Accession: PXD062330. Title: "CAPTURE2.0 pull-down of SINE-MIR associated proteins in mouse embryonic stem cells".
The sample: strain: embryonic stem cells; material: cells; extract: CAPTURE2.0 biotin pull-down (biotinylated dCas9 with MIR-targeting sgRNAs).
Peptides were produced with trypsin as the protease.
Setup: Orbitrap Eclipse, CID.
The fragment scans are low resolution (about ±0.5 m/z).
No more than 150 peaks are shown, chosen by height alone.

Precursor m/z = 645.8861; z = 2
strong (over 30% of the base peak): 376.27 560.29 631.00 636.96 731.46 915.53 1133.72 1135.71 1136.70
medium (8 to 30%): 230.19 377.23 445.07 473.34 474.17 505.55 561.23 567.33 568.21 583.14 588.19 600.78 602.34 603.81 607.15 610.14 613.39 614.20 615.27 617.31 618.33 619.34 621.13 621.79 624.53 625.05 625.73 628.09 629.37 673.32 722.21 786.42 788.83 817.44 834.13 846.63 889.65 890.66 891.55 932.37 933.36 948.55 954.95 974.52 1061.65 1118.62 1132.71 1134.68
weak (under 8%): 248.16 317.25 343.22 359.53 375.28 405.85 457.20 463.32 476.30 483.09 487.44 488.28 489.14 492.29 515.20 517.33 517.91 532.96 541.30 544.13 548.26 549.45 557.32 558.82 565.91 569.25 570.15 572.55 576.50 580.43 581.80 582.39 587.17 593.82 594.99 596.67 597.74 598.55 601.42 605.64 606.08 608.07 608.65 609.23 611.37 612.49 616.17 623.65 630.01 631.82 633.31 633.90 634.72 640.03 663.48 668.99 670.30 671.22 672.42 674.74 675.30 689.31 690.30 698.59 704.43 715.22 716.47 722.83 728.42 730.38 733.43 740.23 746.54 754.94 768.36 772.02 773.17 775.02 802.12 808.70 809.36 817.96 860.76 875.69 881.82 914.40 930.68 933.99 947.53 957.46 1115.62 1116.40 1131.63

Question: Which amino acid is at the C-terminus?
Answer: That is lysine (K).

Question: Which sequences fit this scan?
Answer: (tmt)-SQDIIEK(tmt)
Confidence: almost certain, 98%

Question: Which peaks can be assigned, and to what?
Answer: [(317.25, "b1+"), (376.27, "y1+"), (377.23, "y1+ iso1"), (560.29, "b3+"), (561.23, "b3+ iso1"), (601.42, "y3-NH3+"), (618.33, "y3+"), (619.34, "y3+ iso1"), (636.96, "precursor-H2O++"), (673.32, "b4+"), (731.46, "y4+"), (786.42, "b5+"), (846.63, "y5+"), (915.53, "b6+"), (974.52, "y6+")]

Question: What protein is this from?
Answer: Remodeling and spacing factor 1 (Rsf1, E9PWW9), residues 364 to 370.